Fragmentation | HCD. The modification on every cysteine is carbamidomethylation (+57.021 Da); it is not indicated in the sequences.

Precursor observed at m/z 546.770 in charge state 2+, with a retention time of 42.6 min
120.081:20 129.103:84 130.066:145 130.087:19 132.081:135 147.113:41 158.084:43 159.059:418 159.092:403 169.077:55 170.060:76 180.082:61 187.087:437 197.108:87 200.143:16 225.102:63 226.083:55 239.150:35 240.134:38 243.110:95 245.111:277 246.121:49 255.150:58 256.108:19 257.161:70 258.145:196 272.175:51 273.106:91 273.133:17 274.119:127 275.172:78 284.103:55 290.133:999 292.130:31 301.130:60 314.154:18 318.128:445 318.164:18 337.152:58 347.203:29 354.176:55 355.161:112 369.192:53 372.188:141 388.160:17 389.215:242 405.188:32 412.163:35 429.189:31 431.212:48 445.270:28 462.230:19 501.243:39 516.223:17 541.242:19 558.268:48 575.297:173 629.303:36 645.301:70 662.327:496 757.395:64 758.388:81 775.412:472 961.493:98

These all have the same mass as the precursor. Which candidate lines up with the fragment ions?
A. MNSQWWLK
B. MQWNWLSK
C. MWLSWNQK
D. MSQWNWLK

C

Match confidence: 0.99
Marked peaks: a2 at 290.13, y5 at 662.33, y6 at 775.41, b2 at 318.13, imm W at 159.09, y3 at 389.22, y2-NH3 at 258.15, y4 at 575.30, y3-NH3 at 372.19, internal-SW at 274.12, y7 at 961.49, internal-NQ at 243.11, y1-H2O at 129.10, y6-NH3 at 758.39, y2 at 275.17, y5-NH3 at 645.30, y2-H2O at 257.16, y6-H2O at 757.40, internal-WN at 301.13, y4-NH3 at 558.27, b3 at 431.21, y1 at 147.11, internal-LSWN at 501.24, internal-WNQ at 429.19, internal-SW-H2O at 256.11, y1-NH3 at 130.09, internal-SWNQ at 516.22, internal-SWN at 388.16, internal-WN-CO at 273.13